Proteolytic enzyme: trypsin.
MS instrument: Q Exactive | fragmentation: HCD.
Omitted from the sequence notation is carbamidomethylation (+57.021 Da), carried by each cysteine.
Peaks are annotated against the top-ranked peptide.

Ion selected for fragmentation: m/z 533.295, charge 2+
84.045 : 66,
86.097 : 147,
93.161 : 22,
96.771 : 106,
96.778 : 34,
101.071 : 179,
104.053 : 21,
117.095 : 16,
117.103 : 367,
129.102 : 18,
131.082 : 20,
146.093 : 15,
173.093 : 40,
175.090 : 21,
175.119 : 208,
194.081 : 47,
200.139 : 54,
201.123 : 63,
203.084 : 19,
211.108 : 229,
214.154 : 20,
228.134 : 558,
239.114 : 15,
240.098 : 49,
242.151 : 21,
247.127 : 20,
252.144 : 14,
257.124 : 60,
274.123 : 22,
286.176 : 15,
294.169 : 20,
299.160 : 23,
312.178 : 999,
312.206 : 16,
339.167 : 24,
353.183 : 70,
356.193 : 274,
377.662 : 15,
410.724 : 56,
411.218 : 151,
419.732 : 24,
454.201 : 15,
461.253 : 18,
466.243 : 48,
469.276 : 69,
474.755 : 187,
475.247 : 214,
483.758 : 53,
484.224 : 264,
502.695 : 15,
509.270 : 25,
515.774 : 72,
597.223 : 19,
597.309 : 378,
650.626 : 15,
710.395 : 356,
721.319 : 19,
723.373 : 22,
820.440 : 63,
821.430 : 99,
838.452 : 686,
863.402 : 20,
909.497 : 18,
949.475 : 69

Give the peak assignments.
175.119 → y1 +R
312.178 → y2 +H
484.224 → y4 +GD
597.309 → y5 +L
299.160 → y5^2+
710.395 → y6 +L
838.452 → y7 +Q
419.732 → y7^2+
483.758 → y8^2+ +Q
228.134 → b2 +VQ
356.193 → b3 +Q
469.276 → b4 +L
294.169 → y2-18
820.440 → y7-18
821.430 → y7-17
410.724 → y7-18^2+
411.218 → y7-17^2+
474.755 → y8-18^2+
475.247 → y8-17^2+
211.108 → b2-17
339.167 → b3-17
200.139 → a2
214.154 → internal QL-28
242.151 → internal QL
257.124 → internal QQ
84.045 → imm(Q-17)
86.097 → imm(L/I)
101.071 → imm(Q)

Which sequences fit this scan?
VQQLLGDHR, probability 99%

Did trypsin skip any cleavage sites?
No missed sites.